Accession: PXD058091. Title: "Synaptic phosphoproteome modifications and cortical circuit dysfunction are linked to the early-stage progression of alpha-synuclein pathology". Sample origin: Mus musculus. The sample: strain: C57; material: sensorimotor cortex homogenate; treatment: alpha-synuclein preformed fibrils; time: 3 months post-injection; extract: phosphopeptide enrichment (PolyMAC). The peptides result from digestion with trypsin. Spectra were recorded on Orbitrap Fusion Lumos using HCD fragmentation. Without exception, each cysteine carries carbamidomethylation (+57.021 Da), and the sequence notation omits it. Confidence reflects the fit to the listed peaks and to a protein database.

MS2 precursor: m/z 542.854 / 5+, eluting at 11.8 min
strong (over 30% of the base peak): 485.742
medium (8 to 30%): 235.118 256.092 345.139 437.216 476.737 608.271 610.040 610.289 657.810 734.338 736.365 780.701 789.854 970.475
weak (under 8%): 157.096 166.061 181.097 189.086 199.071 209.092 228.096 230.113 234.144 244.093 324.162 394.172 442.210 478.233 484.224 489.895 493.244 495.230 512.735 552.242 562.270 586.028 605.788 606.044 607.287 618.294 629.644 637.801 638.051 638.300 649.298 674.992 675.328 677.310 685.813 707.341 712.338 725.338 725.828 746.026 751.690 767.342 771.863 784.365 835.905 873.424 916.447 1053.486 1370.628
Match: GSEPSTEHSQKEVTQDPHKDVCSK [secure, 99%]
Modifications: only the fixed ones
Theoretical neutral mass: 2709.2300 Da
Bond coverage: 15 of 23
Protein match: Ankyrin-2 (Ank2, Q8C8R3)
Residues: 2262-2285
Ion assignments: y8²⁺ 485.742, y7²⁺ 437.216, y6 736.365, y20³⁺ 780.701, b3-H2O 256.092, PH internal 235.118, y5 608.271, y11²⁺ 657.810, y8-H2O²⁺ 476.737, y8 970.475, TQD internal 345.139, y12²⁺ 707.341, y17³⁺ iso1 675.328, y13²⁺ 771.863, y7 873.424, y4 493.244, y14²⁺ 835.905, ST internal 189.086, y17³⁺ 674.992, y19³⁺ 751.690, y3 394.172, y2 234.144, y10²⁺ 607.287, PSTEH internal 552.242, y8³⁺ 324.162, TQ internal 230.113, QD internal 244.093